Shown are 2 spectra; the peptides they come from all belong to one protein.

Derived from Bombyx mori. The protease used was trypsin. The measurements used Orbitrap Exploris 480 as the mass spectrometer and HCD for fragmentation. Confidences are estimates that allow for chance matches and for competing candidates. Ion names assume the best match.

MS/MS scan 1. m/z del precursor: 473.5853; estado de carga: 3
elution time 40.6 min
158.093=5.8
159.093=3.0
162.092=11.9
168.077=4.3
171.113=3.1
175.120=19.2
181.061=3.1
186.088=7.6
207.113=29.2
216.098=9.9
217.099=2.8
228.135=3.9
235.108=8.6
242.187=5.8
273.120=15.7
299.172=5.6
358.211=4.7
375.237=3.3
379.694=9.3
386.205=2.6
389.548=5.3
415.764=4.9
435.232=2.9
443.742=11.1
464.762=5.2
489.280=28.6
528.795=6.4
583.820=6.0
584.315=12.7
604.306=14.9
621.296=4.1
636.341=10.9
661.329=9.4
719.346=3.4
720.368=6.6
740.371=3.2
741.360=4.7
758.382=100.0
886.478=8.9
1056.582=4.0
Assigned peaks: {"175.120": "y1", "375.237": "y3", "489.280": "y4", "604.306": "y5", "661.329": "y6", "758.382": "y7", "379.694": "y7^2+", "886.478": "y8", "443.742": "y8^2+", "1056.582": "y10", "528.795": "y10^2+", "636.341": "y12^2+", "235.108": "b2", "158.093": "y1-NH3", "358.211": "y3-NH3", "740.371": "y7-H2O", "741.360": "y7-NH3", "435.232": "y8-NH3^2+", "583.820": "y11-H2O^2+", "584.315": "y11-NH3^2+", "217.099": "b2-H2O", "207.113": "a2", "171.113": "GL internal", "186.088": "QG internal", "216.098": "SQ internal", "242.187": "LK internal", "273.120": "SQG internal", "299.172": "QGL internal", "386.205": "SQGL internal"}
Suggested sequence: FSQGLKPGN(deam)NTVR (0.95)

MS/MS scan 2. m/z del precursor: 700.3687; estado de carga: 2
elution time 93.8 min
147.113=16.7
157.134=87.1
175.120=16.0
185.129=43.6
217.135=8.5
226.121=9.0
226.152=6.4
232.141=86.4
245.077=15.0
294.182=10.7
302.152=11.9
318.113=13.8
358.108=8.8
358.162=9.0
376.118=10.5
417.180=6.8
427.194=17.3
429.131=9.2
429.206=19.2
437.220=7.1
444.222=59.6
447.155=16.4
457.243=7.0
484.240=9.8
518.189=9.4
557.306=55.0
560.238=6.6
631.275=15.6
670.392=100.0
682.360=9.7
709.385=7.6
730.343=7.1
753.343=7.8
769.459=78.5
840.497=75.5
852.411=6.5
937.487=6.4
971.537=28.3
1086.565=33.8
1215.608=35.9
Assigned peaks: {"175.120": "y1", "232.141": "y2", "444.222": "y4", "557.306": "y5", "670.392": "y6", "769.459": "y7", "840.497": "y8", "971.537": "y9", "1086.565": "y10", "1215.608": "y11", "185.129": "b2", "560.238": "b5", "631.275": "b6", "730.343": "b7", "427.194": "y4-NH3", "157.134": "a2", "245.077": "ED internal", "302.152": "MAV internal", "318.113": "DMA internal", "358.108": "EDM-H2O internal", "358.162": "IED internal", "376.118": "EDM internal", "417.180": "DMAV internal", "447.155": "EDMA internal"}
Suggested sequence: AIEDMAVILPN(deam)GR (0.98)

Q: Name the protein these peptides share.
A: tyrosinase (A0A8R2R5Q3).

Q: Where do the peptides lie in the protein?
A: AIEDMAVILPNGR (321-333), FSQGLKPGNNTVR (532-544).

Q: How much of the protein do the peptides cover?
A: 4% (26 of 685 residues).